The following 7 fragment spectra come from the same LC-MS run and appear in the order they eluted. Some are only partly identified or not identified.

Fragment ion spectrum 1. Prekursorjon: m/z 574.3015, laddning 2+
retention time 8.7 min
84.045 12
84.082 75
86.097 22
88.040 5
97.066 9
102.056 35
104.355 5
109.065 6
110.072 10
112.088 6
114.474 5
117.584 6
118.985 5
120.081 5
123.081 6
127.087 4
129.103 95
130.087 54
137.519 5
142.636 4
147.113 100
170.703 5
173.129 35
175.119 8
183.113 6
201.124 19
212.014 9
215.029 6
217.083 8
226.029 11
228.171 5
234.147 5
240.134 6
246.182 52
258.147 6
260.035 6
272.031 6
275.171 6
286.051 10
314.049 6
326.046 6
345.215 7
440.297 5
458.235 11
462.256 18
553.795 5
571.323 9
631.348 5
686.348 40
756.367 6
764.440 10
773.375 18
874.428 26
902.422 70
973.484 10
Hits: {"RTAELDSEVK": "probable"}
PTMs: none
Mass error: +0.3 ppm
Peak identities:
147.113  y1
246.182  y2
462.256  y4
458.235  b4
571.323  b5
686.348  b6
773.375  b7
902.422  b8
129.103  y1-H2O
130.087  y1-NH3
228.171  y2-H2O
973.484  y9-H2O
874.428  a8
217.083  int. SE
84.045  Imm-E-H2O
84.082  Imm-K-NH3
86.097  Imm-L/I
88.040  Imm-D
102.056  Imm-E
112.088  Imm-R-NH3

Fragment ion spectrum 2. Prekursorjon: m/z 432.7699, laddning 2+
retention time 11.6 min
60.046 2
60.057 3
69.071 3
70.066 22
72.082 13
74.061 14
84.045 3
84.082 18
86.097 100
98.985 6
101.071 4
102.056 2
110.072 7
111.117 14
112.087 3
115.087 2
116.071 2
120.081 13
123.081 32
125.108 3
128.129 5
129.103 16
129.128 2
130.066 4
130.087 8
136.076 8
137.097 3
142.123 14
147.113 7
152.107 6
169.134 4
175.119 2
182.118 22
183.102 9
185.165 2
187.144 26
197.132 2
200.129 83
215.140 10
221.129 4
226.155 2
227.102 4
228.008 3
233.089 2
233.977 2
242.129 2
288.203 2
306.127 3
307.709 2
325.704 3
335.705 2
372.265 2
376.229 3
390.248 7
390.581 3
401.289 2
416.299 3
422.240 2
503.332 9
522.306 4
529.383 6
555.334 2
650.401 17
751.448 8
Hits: {"TLFISRK": "uncertain"}
Peak identities:
147.113  y1
390.248  y3
503.332  y4
650.401  y5
325.704  y5++
215.140  b2
129.103  y1-H2O
130.087  y1-NH3
74.061  a1
187.144  a2
60.046  Imm-S
84.082  Imm-K-NH3
86.097  Imm-L/I
112.087  Imm-R-NH3
120.081  Imm-F

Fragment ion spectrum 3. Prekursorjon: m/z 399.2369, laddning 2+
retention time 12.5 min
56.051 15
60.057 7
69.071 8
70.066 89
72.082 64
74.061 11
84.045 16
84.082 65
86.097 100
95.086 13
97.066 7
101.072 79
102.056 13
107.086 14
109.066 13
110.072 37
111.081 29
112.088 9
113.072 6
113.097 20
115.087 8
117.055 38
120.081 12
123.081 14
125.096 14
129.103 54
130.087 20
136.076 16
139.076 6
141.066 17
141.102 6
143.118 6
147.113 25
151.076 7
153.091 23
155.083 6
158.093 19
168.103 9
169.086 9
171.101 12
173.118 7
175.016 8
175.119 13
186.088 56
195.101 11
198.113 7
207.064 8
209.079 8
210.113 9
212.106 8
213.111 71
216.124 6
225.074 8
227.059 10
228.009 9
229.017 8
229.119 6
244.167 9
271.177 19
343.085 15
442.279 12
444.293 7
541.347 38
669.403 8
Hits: {"QGGLPGLR": "uncertain"}
Peak identities:
175.119  y1
442.279  y4
669.403  y7
186.088  b2
271.177  y2-NH3
101.072  a1
158.093  a2
70.066  Imm-P
84.045  Imm-Q-NH3
86.097  Imm-L/I
112.088  Imm-R-NH3

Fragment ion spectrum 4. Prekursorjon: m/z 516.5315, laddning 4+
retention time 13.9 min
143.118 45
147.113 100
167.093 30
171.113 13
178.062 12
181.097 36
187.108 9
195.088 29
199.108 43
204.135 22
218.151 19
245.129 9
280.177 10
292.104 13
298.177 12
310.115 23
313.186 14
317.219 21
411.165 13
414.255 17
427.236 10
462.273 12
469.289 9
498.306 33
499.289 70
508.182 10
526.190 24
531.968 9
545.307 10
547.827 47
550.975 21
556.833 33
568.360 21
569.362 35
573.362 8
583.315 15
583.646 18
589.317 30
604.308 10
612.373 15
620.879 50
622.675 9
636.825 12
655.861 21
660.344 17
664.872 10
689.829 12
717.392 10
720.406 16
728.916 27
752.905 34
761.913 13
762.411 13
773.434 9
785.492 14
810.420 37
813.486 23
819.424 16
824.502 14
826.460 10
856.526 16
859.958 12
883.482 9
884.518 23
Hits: not identified

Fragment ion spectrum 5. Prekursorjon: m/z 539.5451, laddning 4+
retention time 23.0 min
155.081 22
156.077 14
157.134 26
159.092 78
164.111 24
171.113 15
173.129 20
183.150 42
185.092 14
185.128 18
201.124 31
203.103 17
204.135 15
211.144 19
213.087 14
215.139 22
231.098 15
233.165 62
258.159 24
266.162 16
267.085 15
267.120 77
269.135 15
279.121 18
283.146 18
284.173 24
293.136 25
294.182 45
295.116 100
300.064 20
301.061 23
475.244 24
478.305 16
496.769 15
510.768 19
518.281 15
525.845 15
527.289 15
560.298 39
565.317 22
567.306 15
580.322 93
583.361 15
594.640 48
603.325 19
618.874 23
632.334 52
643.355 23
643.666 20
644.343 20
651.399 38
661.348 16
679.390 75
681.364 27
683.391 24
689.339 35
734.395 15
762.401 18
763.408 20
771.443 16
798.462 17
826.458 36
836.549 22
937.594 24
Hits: {"FGRAQETEADLTGLRLLHK": "probable"}
PTMs: none
Mass error: -1.5 ppm
Peak identities:
284.173  y2
836.549  y7
937.594  y8
525.845  y9++
583.361  y10++
618.874  y11++
683.391  y12++
560.298  b5
689.339  b6
266.162  y2-H2O
661.348  a6

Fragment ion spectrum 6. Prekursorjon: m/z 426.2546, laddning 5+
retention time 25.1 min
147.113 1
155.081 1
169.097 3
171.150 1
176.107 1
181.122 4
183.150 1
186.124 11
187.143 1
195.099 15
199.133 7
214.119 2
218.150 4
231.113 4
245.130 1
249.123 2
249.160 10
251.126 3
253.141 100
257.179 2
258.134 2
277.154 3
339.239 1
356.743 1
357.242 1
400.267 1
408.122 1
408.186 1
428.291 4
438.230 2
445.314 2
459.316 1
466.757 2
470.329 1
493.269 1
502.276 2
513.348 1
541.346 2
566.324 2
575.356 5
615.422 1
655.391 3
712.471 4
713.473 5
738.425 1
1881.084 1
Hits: unidentified

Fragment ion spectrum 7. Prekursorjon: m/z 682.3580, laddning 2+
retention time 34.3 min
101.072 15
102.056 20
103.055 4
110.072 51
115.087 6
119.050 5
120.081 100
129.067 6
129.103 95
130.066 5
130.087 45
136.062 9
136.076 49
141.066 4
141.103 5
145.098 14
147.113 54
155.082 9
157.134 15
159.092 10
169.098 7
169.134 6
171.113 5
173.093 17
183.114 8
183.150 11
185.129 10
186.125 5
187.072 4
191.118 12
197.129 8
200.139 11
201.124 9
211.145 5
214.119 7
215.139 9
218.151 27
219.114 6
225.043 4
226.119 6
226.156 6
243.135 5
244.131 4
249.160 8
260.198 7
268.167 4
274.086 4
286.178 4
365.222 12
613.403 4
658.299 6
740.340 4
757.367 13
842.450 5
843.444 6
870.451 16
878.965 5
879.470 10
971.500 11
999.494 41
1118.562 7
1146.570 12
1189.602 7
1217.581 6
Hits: no confident match

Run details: Sample: Nitrospira moscoviensis. Peptides were generated by digestion with trypsin. Source instrument: Q Exactive.